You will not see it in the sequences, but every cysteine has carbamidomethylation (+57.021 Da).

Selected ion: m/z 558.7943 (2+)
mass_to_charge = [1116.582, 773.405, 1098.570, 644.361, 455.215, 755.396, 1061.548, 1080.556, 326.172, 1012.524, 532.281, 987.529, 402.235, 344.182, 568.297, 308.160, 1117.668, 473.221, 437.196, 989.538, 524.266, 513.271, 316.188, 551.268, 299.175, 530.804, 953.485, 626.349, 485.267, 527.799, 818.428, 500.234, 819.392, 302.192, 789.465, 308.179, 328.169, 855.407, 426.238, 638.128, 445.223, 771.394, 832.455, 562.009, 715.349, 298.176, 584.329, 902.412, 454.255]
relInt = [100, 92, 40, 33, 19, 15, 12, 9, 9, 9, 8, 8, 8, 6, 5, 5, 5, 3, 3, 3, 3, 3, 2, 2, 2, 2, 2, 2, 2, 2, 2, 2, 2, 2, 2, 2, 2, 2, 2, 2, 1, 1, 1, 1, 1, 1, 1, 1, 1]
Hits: {"EK[hydroxyisobutyryl]ELETGPK": "probable"}
Monoisotopic mass: 1115.5710 Da
Error: +2.7 ppm
Share of listed intensity explained: 71%
Cleavages seen: 4 of 8
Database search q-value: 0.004
From protein: Src substrate cortactin (Cttn, Q60598)
Species: Mus musculus
Stretches of unproven order: L4-E5, T6-K9
Peak identities:
316.188	a2
326.172	b2-H2O
344.182	b2
402.235	y4
445.223	a3
455.215	b3-H2O
473.221	b3
485.267	y8-H2O^2+
513.271	y5-H2O
568.297	b4-H2O
626.349	y6-H2O
644.361	y6
715.349	b5
755.396	y7-H2O
773.405	y7
855.407	b7-H2O
987.529	y8
1116.582	prec

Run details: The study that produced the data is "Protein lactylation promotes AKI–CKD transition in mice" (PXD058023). Source species: Mus musculus. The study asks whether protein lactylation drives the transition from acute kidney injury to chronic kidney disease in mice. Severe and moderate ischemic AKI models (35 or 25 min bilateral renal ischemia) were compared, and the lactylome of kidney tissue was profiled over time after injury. Conditions of this sample: material: kidney. The peptides come from proteins digested with trypsin. The mass spectrometer was timsTOF Pro. Fragment m/z values are singly charged equivalents where a charge could be assigned, and as recorded otherwise.